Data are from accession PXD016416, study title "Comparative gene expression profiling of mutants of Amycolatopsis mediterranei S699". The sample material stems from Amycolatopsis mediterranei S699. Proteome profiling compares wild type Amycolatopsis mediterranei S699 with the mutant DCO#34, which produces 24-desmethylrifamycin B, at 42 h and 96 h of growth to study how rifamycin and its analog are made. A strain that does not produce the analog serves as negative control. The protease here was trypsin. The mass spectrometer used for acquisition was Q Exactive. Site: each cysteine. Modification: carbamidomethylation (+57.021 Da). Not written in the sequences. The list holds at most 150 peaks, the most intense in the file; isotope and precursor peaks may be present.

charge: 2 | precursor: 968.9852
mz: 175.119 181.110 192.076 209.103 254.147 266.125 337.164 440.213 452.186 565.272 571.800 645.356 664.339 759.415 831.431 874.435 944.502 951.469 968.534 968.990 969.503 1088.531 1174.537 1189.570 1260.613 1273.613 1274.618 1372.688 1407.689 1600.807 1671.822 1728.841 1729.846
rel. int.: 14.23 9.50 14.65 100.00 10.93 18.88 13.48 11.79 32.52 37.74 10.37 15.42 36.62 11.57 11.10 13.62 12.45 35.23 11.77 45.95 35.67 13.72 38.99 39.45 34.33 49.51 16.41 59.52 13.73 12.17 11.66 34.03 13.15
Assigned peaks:
175.119 → y1
645.356 → y5
831.431 → y7
944.502 → y8
1174.537 → y10
1273.613 → y11
1372.688 → y12
1600.807 → y14
1671.822 → y15
1728.841 → y16
209.103 → b2
266.125 → b3
337.164 → b4
452.186 → b5
565.272 → b6
664.339 → b7
1088.531 → b11-18
181.110 → a2
1274.618 → y11 iso1
1729.846 → y16 iso1
Suggested sequence: AHGADIVVDDLADLLEDR [very high]
PTMs: none
Formula: C82H133N23O31
Monoisotopic mass: 1935.9538 Da
Precursor mass error: +1.1 ppm
Share of listed intensity explained: 66%
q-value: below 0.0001
Neutral mass: 1935.956 Da
Order not fixed by the main ion series: A1-H2, A12-D13, L14-D17
Further peaks fit a co-eluting peptide: ASLADAFATVDDGEVWLR/2 at m/z 968.48, with y6 759.415, y7 874.435, y11 1260.613, y12 1407.689